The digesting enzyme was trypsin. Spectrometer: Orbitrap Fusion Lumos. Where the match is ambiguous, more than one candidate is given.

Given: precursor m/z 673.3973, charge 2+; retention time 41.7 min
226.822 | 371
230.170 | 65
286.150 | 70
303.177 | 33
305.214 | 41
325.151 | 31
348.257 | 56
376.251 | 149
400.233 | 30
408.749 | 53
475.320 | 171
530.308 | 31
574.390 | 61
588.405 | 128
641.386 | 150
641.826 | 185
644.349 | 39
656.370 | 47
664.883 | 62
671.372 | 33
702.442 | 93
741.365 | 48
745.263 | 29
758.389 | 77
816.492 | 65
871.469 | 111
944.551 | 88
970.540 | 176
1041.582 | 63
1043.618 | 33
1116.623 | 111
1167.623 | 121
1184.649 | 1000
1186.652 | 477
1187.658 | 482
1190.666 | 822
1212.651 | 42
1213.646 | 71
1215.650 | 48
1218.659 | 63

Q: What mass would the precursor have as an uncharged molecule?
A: 1344.780 Da, calculated as (m/z − 1.00728) × 2.

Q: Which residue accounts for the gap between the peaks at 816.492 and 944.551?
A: The observed gap, 128.059, agrees with the residue mass of glutamine (Q), 128.059.

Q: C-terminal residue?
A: That is arginine (R).

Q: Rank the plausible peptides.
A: [TMTpro]-AVLNNQVQR (99%)

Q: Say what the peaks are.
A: y(8) at 970.540, b(2) at 475.320, b(1) at 376.251, b(3) at 588.405, y(7) at 871.469, b(4) at 702.442, b(6) at 944.551, y(6) at 758.389, y(2)-NH3 at 286.150, b(5) at 816.492, precursor-NH3 2+ at 664.883, a(1) at 348.257, y(6)-NH3 at 741.365, whole tag at 305.214, y(5) at 644.349, y(2) at 303.177, b(7) at 1043.618, y(4) at 530.308

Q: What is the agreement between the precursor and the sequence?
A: The deviation from the calculated m/z of 673.3972 is +0.2 ppm.

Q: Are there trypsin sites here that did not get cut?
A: No, none.

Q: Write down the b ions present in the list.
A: b1, b2, b3, b4, b5, b6 and b7.